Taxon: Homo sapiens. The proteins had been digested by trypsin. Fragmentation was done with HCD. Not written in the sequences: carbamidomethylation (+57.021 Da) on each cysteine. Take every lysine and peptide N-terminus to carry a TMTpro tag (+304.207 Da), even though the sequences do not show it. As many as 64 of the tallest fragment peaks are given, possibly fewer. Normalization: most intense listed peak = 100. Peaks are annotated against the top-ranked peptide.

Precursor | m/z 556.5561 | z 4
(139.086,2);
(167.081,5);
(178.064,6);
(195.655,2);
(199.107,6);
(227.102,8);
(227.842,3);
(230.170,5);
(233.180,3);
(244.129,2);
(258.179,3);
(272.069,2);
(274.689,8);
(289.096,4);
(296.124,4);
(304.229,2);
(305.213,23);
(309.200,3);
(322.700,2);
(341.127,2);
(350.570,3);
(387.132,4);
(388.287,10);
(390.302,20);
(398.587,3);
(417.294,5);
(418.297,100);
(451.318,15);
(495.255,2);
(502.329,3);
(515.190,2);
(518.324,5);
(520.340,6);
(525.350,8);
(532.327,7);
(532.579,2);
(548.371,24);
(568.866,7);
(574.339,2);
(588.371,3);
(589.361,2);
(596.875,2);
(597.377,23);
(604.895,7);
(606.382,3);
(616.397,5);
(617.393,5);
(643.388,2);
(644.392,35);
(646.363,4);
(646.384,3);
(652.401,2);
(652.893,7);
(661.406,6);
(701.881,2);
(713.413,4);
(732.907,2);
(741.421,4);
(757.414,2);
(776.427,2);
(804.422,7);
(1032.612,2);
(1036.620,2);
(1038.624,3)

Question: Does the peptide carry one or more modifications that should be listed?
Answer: Reportable modification: yes; phosphorylation on S9.

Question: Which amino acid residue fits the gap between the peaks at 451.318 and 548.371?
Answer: The observed gap, 97.053, agrees with the residue mass of proline (P), 97.053.

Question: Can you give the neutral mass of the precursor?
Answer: 2222.195 Da, where the mass equals 4 times (m/z − 1.00728).

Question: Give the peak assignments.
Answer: internal PE-CO = 199.11; internal PE = 227.10; y2^2 = 274.69; internal CQ = 289.10; intact tag = 305.21; y3-H3PO4^2 = 309.20; internal PEC = 387.13; a1 = 390.30; b1 = 418.30; y1 = 451.32; internal SK-H2O = 502.33; internal PECQ = 515.19; internal SK = 520.34; y4-H3PO4^2 = 525.35; y2 = 548.37; y5-H3PO4^2 = 568.87; y4^2 = 574.34; y6-H3PO4^2 = 597.38; a3 = 616.40; y3-H3PO4 = 617.39; b3 = 644.39; y6^2 = 646.36; y7-H3PO4^2 = 661.41; y7-NH3^2 = 701.88; y8-H3PO4^2 = 741.42; a4 = 776.43; b4 = 804.42

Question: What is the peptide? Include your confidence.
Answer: IPECQGSKS(ph)PK, firm, 99%

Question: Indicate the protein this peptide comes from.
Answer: Abnormal spindle-like microcephaly-associated protein (ASPM, Q8IZT6), residues 438 to 448.

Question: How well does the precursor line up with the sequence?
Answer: The expected m/z is 556.5561, making the error 0.0 ppm.